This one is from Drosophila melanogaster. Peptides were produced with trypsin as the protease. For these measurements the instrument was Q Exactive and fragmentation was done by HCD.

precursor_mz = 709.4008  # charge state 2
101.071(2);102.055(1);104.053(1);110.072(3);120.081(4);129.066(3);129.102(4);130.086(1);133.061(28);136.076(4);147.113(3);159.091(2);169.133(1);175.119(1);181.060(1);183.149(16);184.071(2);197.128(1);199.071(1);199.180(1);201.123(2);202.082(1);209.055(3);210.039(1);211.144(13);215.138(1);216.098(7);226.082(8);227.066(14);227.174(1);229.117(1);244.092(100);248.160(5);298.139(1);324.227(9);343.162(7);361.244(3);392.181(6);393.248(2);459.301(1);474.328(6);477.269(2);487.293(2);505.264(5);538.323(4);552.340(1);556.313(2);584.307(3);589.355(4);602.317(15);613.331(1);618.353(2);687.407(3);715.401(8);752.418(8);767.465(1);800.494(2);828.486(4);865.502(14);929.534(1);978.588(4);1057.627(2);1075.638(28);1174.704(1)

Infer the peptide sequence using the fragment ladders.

The 2+ precursor at m/z 709.4008 corresponds to a neutral mass of 1416.787 Da.

y series, reading in from the C-terminus, initial value water plus a proton (19.018):
y1 147.113: +128.095 = K
y2 248.160: +101.047 = T
y3 361.244: +113.084 = L/I
y4 474.328: +113.084 = L/I
y5 589.355: +115.027 = D
y6 752.418: +163.063 = Y
y7 865.502: +113.084 = L/I
y8 978.588: +113.086 = L/I
y9 1075.638: +97.050 = P
y10 1174.704: +99.066 = V
Last y ion to whole peptide (MH+): 243.09 = a gap, perhaps D + Q, or E + N, or G + W

Beginning at a proton (1.007), read the b ions from the N-terminus:
b2 244.092: +243.085 = a gap, perhaps D + Q, or E + N, or G + W
b3 343.162: +99.070 = V

What the steps support is [243.085 Da]VPLLYDLLTK; they leave the rest open. Mass does not tell L from I, so L stands for either.

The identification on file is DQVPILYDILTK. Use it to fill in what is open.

- DQ: calculated 243.086, observed 243.085
Whole peptide: calculated 1416.786 Da, measured 1416.787.

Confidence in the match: secure
Assigned peaks:
147.113	y1
248.160	y2
361.244	y3
474.328	y4
589.355	y5
752.418	y6
865.502	y7
978.588	y8
1075.638	y9
538.323	y9^2
1174.704	y10
244.092	b2
343.162	b3
129.102	y1-18
130.086	y1-17
1057.627	y9-18
226.082	b2-18
227.066	b2-17
216.098	a2
169.133	int(VP-28)
183.149	int(PI-28)
197.128	int(VP)
199.180	int(IL-28)
201.123	int(DI-28)
211.144	int(PI)
215.138	int(LT)
227.174	int(IL)
229.117	int(DI)
324.227	int(PIL)
392.181	int(LYD)
487.293	int(PILY)
505.264	int(ILYD)
602.317	int(PILYD)
715.401	int(PILYDI)
101.071	imm Q
136.076	imm Y